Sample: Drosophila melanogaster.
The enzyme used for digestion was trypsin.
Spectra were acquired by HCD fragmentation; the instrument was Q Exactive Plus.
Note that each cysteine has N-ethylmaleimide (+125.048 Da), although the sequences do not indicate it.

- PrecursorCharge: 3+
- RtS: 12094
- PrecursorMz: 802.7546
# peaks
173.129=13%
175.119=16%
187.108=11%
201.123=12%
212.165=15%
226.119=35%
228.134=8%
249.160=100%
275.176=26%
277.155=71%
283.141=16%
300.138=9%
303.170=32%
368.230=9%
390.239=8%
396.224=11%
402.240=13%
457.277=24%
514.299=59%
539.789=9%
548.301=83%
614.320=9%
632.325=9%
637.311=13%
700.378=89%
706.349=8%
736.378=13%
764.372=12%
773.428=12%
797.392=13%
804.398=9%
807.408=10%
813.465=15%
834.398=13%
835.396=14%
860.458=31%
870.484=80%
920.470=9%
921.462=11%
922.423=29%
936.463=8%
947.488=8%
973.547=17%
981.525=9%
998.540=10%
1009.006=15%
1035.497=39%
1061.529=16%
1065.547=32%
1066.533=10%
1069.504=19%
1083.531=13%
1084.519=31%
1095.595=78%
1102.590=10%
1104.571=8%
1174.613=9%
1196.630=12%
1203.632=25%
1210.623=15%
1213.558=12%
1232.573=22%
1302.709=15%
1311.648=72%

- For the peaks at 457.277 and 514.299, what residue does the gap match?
  gap=57.022; residue=glycine (G); residue mass=57.021

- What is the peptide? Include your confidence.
  - YLLSESKDFLDPQGIWGPNVK - high, 90%

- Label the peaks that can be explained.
  int. LS-28 (173.129); int. LS (201.123); int. PQ (226.119); a2 (249.160); b2 (277.155); int. PQG (283.141); b3 (390.239); int. PQGI (396.224); y4 (457.277); y5 (514.299); y10-17^2 (539.789); y10^2 (548.301); y6 (700.378); b14^2 (797.392); y7 (813.465); y8 (870.484); b8 (936.463); y9-17 (981.525); y9 (998.540); y18^2 (1009.006); y19^2 (1065.547); b9 (1083.531); y10 (1095.595); b10 (1196.630); y11 (1210.623); b11 (1311.648)

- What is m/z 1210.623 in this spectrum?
  The annotation at m/z 1210.623 is y11, which stands for the last 11 residues (DPQGIWGPNVK), charge 1+.

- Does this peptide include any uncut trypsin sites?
  1 (after K7).

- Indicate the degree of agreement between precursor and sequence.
  The m/z calculates to 802.7495, so the error is +6.3 ppm.